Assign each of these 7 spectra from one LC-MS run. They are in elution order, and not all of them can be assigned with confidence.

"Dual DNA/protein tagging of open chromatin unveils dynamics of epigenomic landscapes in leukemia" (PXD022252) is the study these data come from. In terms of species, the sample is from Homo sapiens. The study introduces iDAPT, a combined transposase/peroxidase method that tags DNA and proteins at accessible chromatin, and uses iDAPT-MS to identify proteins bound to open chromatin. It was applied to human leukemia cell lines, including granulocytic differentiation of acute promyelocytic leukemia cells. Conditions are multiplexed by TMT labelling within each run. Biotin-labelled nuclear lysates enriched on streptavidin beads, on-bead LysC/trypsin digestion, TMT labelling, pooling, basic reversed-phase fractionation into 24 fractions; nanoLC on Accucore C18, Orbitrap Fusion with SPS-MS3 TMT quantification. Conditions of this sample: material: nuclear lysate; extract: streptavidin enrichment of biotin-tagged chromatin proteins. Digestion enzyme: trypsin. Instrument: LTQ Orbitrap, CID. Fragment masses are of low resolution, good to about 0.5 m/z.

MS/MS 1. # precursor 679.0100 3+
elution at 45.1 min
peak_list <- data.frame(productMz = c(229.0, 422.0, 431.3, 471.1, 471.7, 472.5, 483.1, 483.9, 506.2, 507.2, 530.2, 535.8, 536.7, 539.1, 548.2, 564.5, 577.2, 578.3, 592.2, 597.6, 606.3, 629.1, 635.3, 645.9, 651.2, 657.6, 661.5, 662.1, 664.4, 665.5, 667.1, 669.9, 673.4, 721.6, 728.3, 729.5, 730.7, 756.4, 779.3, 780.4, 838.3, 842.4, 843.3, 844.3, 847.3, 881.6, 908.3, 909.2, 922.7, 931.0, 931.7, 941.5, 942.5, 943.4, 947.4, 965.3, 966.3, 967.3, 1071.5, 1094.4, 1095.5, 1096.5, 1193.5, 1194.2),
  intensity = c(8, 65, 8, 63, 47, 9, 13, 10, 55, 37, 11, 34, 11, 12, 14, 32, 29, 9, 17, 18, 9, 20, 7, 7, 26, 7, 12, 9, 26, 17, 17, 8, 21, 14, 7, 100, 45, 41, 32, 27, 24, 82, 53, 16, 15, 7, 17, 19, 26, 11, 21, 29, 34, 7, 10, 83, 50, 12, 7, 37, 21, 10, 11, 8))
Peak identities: 965.3 [y9] | 842.4 [b6] | 506.2 [y4-H2O] | 843.3 [b6 M+1] | 966.3 [y9 M+1] | 756.4 [b13++] | 1094.4 [y10] | 535.8 [b8++] | 564.5 [b9++] | 779.3 [y7] | 577.2 [y5-H2O] | 941.5 [b7] | 664.4 [y6] | 838.3 [b14++] | 1095.5 [y10 M+1] | 597.6 [y11++] | 908.3 [y8] | 483.1 [y9++] | 931.0 [b16++] | 1193.5 [y11] | 947.4 [y9-H2O] | 578.3 [y5-H2O M+1] | 881.6 [b15++]
Call: [+229.1629]-VEAAEIVEGEDS[-18.0106]AYSVR
Conf.: tentative, 50%
Also possible: [+229.1629]-VEAAEIVEGEDSAYS[-18.0106]VR [speculative, 20%]; [+229.1629]-VEAAEIVEGED[-18.0106]SAYSVR [speculative, 15%]; something unlisted [speculative, 15%]
Localization is not certain.

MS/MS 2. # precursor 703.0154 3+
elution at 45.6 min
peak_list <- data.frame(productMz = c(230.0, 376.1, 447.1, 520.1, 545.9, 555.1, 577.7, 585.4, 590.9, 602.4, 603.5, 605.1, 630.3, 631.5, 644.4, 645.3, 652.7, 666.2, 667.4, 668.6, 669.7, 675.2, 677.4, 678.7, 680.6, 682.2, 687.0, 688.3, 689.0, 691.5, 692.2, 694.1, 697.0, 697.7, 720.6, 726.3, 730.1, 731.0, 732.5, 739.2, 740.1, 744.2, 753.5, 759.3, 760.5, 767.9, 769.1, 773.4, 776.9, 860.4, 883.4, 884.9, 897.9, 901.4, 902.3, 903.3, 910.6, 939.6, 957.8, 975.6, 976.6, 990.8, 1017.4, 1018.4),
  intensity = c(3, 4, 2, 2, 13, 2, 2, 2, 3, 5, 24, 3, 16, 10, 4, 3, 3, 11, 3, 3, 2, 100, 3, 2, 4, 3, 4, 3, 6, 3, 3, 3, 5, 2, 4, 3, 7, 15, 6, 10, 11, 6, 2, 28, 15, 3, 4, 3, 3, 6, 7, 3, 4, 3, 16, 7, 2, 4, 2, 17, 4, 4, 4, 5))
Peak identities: no ion series assigned
Call: none found

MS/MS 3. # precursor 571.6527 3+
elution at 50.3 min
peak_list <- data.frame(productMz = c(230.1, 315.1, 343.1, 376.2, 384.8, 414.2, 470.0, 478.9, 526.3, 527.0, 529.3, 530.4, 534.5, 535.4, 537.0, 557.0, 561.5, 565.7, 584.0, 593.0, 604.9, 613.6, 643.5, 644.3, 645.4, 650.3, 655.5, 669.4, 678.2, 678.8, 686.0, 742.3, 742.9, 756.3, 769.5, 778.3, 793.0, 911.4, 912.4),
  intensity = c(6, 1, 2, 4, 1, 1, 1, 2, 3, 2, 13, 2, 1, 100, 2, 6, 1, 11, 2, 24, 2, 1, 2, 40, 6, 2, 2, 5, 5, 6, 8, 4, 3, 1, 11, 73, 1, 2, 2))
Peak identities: 535.4 [y7++] | 644.3 [b4] | 593.0 [y8++] | 529.3 [b3] | 565.7 [parent-H2O+++] | 686.0 [y10++] | 645.4 [b4 M+1] | 669.4 [b10++] | 376.2 [y1] | 526.3 [y7-H2O++] | 343.1 [b1] | 530.4 [b3 M+1] | 414.2 [b2]
Call: [+229.1629]-LADDLSTLQEK[+229.1629] with a sodium ion in place of a proton (+21.982 Da); the site is not settled
Conf.: good, 90%

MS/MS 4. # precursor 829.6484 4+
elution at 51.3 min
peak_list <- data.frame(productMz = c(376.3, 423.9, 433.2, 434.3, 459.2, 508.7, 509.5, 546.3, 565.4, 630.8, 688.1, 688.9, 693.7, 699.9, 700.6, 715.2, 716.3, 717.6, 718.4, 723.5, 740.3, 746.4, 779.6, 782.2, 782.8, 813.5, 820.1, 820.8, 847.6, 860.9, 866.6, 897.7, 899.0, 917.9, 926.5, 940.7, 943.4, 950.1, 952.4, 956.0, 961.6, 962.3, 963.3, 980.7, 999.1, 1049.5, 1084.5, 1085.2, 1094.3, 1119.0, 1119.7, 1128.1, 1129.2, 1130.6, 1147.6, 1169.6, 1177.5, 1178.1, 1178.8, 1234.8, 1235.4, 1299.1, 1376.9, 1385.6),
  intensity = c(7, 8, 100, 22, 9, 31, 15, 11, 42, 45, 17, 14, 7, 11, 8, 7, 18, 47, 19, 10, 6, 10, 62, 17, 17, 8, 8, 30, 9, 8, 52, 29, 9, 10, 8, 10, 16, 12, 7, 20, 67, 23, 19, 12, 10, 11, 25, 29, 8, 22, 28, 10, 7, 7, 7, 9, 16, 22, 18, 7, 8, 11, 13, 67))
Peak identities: 433.2 [y2] | 961.6 [y7] | 1385.6 [b24++] | 630.8 [b9++] | 565.4 [b8++] | 508.7 [b7++] | 897.7 [b14++] | 1084.5 [b18++ or y19-H2O++] | 1119.0 [b19-H2O++] | 434.3 [y2 M+1] | 943.4 [y7-H2O] | 1177.5 [b20++] | 1299.1 [b22++] | 546.3 [y3] | 1128.1 [b19++] | 459.2 [b6++ or a2] | 847.6 [y6] | 423.9 [b5++] | 1235.4 [y22++] | 376.3 [y1] | 1147.6 [y9] | 1130.6 [y9-NH3] | 1234.8 [b21++]
Call: [+229.1629]-RTDEDAVLMDGMTESDTASVNEN[+0.9840]GLGK[+229.1629] selected as M+1
Conf.: good, 85%
Also possible: something unlisted [speculative, 15%]
Molecular formula: C129[13C]8H226N34[15N]2O54S2

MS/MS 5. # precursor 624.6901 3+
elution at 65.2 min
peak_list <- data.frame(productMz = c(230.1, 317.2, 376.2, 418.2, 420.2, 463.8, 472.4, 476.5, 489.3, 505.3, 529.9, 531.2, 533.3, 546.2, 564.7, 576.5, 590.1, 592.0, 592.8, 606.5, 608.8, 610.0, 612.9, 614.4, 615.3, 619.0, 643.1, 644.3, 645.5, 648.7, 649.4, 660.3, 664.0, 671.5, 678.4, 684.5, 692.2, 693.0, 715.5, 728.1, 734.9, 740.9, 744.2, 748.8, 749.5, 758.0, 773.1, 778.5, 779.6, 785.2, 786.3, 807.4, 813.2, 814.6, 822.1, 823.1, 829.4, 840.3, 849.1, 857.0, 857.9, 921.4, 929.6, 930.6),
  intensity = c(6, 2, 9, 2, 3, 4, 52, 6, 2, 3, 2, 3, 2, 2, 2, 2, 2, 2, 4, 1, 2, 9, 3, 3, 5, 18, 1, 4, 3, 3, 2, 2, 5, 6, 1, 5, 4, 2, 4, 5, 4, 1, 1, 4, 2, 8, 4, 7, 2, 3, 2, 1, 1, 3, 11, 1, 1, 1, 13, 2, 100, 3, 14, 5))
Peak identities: 472.4 [y2-NH3] | 619.0 [parent-H2O+++] | 376.2 [y1] | 778.5 [y12++] | 671.5 [y10++] | 728.1 [y11++] | 644.3 [b4] | 715.5 [b5] | 814.6 [b6] | 921.4 [y6] | 531.2 [b3] | 546.2 [y3] | 317.2 [b1] | 529.9 [y7++]
Call: [+229.1629]-STILAVDNFNGIK[+229.1629] with a sodium ion in place of a proton (+21.982 Da) (unlocalised)
Conf.: good, 90%

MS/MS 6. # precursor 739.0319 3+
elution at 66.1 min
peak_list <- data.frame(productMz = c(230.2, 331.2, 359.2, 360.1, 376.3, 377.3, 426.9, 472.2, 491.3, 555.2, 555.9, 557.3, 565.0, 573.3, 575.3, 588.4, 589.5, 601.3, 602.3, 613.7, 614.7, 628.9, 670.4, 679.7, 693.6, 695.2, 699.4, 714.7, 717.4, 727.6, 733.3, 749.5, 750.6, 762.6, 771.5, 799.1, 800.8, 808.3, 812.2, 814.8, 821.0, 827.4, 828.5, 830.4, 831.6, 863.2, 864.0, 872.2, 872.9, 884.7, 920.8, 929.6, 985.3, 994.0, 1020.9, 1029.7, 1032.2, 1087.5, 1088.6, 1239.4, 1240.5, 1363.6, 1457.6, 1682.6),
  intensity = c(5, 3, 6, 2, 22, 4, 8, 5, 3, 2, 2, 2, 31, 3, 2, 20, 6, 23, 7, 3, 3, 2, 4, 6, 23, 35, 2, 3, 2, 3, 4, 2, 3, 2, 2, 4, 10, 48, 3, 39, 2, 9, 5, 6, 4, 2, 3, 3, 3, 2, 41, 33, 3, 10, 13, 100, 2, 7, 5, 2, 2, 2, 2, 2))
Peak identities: no ion series assigned
Call: no reliable match

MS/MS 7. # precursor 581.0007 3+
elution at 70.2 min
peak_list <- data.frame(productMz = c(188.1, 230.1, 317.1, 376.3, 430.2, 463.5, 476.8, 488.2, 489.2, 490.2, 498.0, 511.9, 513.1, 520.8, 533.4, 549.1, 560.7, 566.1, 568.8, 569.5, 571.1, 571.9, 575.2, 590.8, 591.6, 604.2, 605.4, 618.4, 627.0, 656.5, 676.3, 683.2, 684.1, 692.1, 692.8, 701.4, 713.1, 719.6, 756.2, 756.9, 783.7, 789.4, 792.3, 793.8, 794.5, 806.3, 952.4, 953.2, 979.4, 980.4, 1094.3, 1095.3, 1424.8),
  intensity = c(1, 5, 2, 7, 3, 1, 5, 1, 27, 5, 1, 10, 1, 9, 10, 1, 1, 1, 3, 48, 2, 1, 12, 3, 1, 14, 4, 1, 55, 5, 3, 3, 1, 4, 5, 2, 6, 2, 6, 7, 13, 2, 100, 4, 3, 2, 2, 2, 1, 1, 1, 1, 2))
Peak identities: 627.0 [b9++] | 569.5 [b8++] | 489.2 [y2] | 604.2 [y3] | 575.2 [parent-H2O+++] | 533.4 [y7++] | 376.3 [y1] | 713.1 [y10++] | 490.2 [y2 M+1] | 656.5 [y9++] | 476.8 [y6++] | 676.3 [b4] | 683.2 [b10++] | 430.2 [b2] | 789.4 [b5] | 317.1 [b1] | 1424.8 [y10]
Call: [+229.1629]-SIFVLPNDDLK[+229.1629] and a sodium ion in place of a proton (+21.982 Da), position not fixed by the fragments
Conf.: good, 90%